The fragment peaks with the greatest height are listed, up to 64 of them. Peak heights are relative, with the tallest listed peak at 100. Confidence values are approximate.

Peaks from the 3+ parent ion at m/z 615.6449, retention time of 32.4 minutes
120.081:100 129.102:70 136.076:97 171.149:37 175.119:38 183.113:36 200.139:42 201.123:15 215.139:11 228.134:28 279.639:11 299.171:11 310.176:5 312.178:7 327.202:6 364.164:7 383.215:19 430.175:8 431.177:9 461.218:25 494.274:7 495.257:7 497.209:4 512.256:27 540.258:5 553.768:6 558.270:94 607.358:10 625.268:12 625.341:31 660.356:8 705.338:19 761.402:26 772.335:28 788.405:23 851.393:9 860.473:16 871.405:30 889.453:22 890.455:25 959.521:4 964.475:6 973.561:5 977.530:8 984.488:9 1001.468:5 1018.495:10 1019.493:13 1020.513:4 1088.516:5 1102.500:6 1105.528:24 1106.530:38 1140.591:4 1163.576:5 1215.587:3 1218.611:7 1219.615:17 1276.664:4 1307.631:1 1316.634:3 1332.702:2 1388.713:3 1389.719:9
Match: VVSDKTLSFYFPPC[Carbamidomethyl]GK [99%]
PTMs: carbamidomethylation on C14; Chemical formula: C86H129N19O24S; Mass error: -2.7 ppm; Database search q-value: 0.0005; Protein match: ATP-binding cassette sub-family F member 2 (ABCF2, Q9UG63); Residues the ladder does not order: V1-K5, S8-F9, C14-K16
Annotated peaks: 120.081 is imm F, 136.076 is imm Y, 558.270 is y5, 129.102 is y1-H2O, 171.149 is a2, 461.218 is y4, 705.338 is y6, 279.639 is y5(2+), 977.530 is b9, 364.164 is y3, 1102.500 is y9, 959.521 is b9-H2O, 1140.591 is b10, 1215.587 is y10, 1316.634 is y11

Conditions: The sample originates from Homo sapiens. Digestion of the proteins employed trypsin. The fragments were produced by HCD.